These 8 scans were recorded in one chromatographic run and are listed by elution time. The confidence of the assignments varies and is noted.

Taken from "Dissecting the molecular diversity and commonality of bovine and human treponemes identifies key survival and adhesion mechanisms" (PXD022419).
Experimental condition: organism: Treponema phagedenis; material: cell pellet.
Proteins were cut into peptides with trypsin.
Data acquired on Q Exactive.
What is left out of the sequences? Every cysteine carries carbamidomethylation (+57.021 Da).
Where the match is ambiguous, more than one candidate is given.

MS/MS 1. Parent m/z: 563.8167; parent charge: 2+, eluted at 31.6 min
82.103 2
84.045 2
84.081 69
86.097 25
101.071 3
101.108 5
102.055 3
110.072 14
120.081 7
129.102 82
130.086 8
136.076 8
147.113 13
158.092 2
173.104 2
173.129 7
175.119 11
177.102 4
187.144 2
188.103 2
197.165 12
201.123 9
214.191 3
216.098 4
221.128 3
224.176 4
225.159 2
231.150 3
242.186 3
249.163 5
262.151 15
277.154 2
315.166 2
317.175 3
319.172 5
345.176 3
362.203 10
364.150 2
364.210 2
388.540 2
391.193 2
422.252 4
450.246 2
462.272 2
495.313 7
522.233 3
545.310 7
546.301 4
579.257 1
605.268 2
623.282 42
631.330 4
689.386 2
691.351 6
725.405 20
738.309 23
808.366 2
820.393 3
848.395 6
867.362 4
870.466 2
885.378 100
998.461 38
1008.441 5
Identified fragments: -
Match: unassigned
Neutral mass: 1125.619 Da
Part of the spectrum fits: KIFDTMESR (2+), giving 175.119 -> y1; 242.186 -> b2; 262.151 -> y2; 391.193 -> y3; 522.233 -> y4; 623.282 -> y5; 738.309 -> y6; 885.378 -> y7; 998.461 -> y8

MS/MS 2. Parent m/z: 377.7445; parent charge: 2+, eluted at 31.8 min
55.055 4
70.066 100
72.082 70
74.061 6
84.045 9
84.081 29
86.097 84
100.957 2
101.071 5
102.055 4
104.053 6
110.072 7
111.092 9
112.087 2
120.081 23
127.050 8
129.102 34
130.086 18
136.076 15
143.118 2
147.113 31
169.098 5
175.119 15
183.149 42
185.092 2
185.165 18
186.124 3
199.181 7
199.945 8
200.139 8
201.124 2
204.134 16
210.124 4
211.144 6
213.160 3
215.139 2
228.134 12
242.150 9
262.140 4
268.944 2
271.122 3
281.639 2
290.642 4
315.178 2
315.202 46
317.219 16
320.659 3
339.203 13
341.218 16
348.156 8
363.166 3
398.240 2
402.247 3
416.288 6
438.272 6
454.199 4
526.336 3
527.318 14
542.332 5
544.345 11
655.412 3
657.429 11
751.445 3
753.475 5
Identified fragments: 70.066 -> imm(P); 72.082 -> imm(V); 84.045 -> imm(Q-NH3); 84.081 -> imm(K-NH3); 86.097 -> imm(L/I); 101.071 -> imm(Q); 129.102 -> y1-H2O; 130.086 -> y1-NH3; 147.113 -> y1; 183.149 -> a2; 185.165 -> int. VL-CO; 186.124 -> y2-H2O; 200.139 -> int. QV-CO; 204.134 -> y2; 211.144 -> b2; 213.160 -> int. VL; 228.134 -> int. QV; 242.150 -> int. IQ; 317.219 -> y3; 339.203 -> b3; 341.218 -> int. IQV; 398.240 -> int. QVLG; 416.288 -> y4; 438.272 -> b4; 527.318 -> y5-NH3; 544.345 -> y5; 657.429 -> y6
Match: PIQVLGK
Certainty: fairly confident, 90%
Modifications: none
Molecular formula: C35H63N9O9
Explained intensity: 71%
Neutral mass: 753.474 Da

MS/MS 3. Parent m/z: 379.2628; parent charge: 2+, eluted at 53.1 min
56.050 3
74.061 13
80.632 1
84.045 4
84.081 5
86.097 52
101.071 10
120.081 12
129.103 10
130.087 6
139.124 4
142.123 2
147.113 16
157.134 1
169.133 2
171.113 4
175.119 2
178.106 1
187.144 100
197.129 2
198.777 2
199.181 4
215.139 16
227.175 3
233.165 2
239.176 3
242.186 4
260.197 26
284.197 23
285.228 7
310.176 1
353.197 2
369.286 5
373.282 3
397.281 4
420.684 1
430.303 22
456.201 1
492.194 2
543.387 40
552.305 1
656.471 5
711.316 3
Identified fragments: 74.061 -> a1; 84.081 -> imm(K-NH3); 86.097 -> imm(L/I); 129.103 -> y1-H2O; 130.087 -> y1-NH3; 147.113 -> y1; 171.113 -> int. LG; 187.144 -> a2; 197.129 -> b2-H2O; 199.181 -> int. LL-CO; 215.139 -> b2; 227.175 -> int. LL; 242.186 -> y2-H2O; 260.197 -> y2; 284.197 -> int. LLG; 373.282 -> y3; 397.281 -> int. LLGI; 430.303 -> y4; 543.387 -> y5; 656.471 -> y6
Match: TLLGILK
Certainty: confident, 98%
Modifications: none
Molecular formula: C36H68N8O9
Explained intensity: 83%
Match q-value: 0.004
Neutral mass: 756.511 Da

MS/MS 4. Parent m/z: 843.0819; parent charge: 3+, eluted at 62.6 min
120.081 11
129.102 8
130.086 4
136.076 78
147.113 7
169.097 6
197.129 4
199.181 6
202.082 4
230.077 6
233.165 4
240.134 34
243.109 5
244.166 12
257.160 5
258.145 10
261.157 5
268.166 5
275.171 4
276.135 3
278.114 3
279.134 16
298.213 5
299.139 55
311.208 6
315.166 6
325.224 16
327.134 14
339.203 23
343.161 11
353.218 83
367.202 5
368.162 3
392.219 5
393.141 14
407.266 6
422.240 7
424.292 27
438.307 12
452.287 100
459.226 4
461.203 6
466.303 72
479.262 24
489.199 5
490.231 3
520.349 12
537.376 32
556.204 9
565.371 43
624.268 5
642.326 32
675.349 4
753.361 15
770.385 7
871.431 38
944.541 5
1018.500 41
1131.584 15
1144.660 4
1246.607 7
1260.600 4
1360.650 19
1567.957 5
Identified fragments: -
Match: not identified
Neutral mass: 2526.224 Da

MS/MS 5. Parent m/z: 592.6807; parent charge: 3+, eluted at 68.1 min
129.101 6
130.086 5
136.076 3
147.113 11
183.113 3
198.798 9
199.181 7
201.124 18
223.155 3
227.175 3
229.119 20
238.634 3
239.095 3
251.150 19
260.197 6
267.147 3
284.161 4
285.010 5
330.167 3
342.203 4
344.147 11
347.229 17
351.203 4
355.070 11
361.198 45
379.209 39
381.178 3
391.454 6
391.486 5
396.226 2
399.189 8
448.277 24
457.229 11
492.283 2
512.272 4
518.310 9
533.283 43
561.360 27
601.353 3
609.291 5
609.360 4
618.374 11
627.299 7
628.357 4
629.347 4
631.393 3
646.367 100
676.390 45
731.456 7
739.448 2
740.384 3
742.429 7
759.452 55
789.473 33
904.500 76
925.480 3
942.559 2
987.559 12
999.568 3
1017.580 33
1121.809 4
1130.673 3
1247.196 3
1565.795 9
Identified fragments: 129.101 -> y1-H2O; 130.086 -> y1-NH3; 136.076 -> imm(Y); 147.113 -> y1; 201.124 -> a2; 229.119 -> b2; 260.197 -> y2; 342.203 -> b3; 742.429 -> y7-NH3; 999.568 -> b9-H2O; 1017.580 -> b9
Match: LDLRAVSVYSEAVLLK
Certainty: tentative, 50%
Competing matches: something else [tentative, 50%]
Neutral mass: 1775.020 Da

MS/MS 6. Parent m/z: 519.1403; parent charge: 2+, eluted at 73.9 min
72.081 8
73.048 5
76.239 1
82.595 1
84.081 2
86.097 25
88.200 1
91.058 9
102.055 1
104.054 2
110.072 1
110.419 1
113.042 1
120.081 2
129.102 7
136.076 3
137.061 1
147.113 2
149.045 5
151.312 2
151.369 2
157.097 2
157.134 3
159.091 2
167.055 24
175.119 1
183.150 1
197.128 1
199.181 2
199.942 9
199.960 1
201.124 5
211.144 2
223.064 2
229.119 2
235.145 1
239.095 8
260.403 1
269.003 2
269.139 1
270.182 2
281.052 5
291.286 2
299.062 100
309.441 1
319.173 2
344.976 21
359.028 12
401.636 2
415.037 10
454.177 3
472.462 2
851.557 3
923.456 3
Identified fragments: -
Match: no peptide assigned
Neutral mass: 1036.266 Da

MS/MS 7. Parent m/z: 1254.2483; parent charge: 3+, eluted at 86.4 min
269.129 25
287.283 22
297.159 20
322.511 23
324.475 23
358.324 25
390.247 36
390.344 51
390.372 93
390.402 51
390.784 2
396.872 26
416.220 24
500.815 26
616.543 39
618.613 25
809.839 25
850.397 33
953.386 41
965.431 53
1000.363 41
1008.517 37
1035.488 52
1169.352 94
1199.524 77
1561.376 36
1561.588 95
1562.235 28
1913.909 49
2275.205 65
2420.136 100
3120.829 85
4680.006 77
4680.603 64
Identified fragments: -
Match: no confident match
Neutral mass: 3759.723 Da

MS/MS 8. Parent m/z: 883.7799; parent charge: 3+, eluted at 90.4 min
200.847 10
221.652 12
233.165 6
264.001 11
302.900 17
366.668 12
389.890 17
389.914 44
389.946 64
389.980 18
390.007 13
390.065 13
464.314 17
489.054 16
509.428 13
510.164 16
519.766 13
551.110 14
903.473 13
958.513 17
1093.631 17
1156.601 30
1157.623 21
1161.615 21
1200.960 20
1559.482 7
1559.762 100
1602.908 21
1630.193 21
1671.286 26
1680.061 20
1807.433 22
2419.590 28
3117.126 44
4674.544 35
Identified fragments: -
Match: none found
Neutral mass: 2648.318 Da